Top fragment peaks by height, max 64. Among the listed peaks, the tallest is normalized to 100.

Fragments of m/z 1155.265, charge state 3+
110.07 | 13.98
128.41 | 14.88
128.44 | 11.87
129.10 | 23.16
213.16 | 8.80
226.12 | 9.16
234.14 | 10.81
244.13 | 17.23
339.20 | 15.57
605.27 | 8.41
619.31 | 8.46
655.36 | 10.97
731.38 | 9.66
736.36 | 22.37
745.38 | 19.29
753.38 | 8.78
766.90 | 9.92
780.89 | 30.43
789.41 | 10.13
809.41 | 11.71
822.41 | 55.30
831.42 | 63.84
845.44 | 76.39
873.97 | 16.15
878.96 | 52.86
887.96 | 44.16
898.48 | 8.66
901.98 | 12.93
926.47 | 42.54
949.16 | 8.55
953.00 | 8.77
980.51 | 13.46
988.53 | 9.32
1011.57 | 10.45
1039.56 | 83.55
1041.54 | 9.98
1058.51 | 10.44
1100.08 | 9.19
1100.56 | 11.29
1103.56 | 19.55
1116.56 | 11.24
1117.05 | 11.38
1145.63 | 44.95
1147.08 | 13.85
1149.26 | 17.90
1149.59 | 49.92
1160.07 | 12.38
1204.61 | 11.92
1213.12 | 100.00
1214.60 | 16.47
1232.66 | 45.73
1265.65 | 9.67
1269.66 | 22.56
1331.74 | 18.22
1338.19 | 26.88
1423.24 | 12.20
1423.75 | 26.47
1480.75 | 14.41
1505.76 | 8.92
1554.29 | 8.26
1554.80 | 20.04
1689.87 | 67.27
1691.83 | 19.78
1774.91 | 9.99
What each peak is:
y2 +SK 234.14
y10 1145.63
y11 +S 1232.66
y12 +V 1331.74
y15 +PSC(pam) 1689.87
y15++ 845.44
y16++ +L 901.98
y20++ 1100.08
y22++ +PE 1213.12
y23++ +I 1269.66
y24++ +H 1338.19
y26++ +GL 1423.24
y27++ +D 1480.75
y28++ +F 1554.29
b3 +GVS 244.13
b6 +LFD 619.31
b8 +GL 789.41
b9 +H 926.47
b10 +I 1039.56
b12 +PE 1265.65
b14++ +SH 745.38
b15++ +A 780.89
b16++ +T 831.42
b17 +L 1774.91
b17++ 887.96
b21++ 1116.56
b22++ +S 1160.07
y22-NH3++ 1204.61
b3-H2O 226.12
b4-H2O 339.20
b14-H2O++ 736.36
b16-H2O++ 822.41
b17-H2O++ 878.96
a2 129.10
a9 898.48
a10 1011.57
prec-H2O+++ 1149.26
prec-NH3+++ 1149.59
imm H 110.07
y26++ iso1 1423.75
y28++ iso1 1554.80
Sequence: GVSLFDGLHIPESHATLPSC(pam)VSPATIRIMESK
Confidence in the match: 75%
Also possible: something unlisted, 25%
Precursor neutral mass: 3462.773 Da

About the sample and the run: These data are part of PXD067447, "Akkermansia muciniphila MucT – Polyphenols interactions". Organism(s): Akkermansia muciniphila ATCC BAA-835. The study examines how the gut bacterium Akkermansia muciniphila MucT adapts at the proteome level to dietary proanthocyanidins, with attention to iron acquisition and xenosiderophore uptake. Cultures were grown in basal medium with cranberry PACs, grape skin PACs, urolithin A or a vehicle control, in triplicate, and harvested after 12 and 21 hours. Recorded for this sample: strain: MucT (ATCC BAA-835); material: cells; medium: basal medium; treatment: vehicle control; time: 21 h. Peptides were produced with trypsin as the protease. Spectra were recorded on Orbitrap Exploris 480 using HCD fragmentation.